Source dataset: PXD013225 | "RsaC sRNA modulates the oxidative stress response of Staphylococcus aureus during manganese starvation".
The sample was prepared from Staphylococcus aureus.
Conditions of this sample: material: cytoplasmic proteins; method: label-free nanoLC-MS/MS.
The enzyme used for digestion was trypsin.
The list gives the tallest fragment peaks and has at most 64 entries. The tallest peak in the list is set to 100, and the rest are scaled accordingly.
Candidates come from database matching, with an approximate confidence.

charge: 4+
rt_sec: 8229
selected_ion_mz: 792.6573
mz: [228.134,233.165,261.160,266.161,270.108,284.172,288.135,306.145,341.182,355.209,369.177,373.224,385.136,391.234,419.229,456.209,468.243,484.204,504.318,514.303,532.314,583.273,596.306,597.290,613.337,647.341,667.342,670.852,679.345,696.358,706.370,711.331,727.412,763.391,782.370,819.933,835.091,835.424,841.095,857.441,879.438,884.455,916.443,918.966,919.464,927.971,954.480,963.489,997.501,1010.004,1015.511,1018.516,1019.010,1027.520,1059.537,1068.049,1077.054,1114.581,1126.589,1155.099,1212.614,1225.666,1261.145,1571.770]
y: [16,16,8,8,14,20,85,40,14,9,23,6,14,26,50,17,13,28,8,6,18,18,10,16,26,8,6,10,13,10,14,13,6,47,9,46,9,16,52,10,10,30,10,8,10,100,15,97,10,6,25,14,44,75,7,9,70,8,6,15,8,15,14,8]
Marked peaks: 284.17 = y2 | 355.21 = y3 | 727.41 = y7 | 1225.67 = y12 | 613.34 = y12++ | 670.85 = y13++ | 706.37 = y14++ | 763.39 = y15++ | 819.93 = y16++ | 884.46 = y17++ | 927.97 = y18++ | 963.49 = y19++ | 1027.52 = y20++ | 1077.05 = y21++ | 1126.59 = y22++ | 1155.10 = y23++ | 1212.61 = y24++ | 1261.15 = y25++ | 841.10 = y25+++ | 879.44 = y26+++ | 306.15 = b3 | 419.23 = b4 | 532.31 = b5 | 647.34 = b6 | 916.44 = b9 | 1015.51 = b10 | 1114.58 = b11 | 266.16 = y2-H2O | 918.97 = y18-H2O++ | 919.46 = y18-NH3++ | 954.48 = y19-H2O++ | 1018.52 = y20-H2O++ | 1019.01 = y20-NH3++ | 1068.05 = y21-H2O++ | 288.14 = b3-H2O | 514.30 = b5-H2O | 997.50 = b10-H2O | 391.23 = a4 | 504.32 = a5 | 228.13 = int(VQ) | 233.17 = int(FI-CO) | 261.16 = int(FI) | 270.11 = int(PDG) | 369.18 = int(PDGV) | 385.14 = int(DPDG) | 468.24 = int(PDGVV) | 596.31 = int(PDGVVQ)
Peptide matches:
  GTFIIDPDGVVQASEINADGIGRDASTLAHK, probability 0.99
Modified residues: none | Calculated monoisotopic mass: 3166.5895 Da | Share of listed intensity explained: 85% | Cleavages seen: 20 of 30 | From protein: Alkyl hydroperoxide reductase C (ahpC, P0A0B5) | Residues: 123-153 | Taxon: Staphylococcus aureus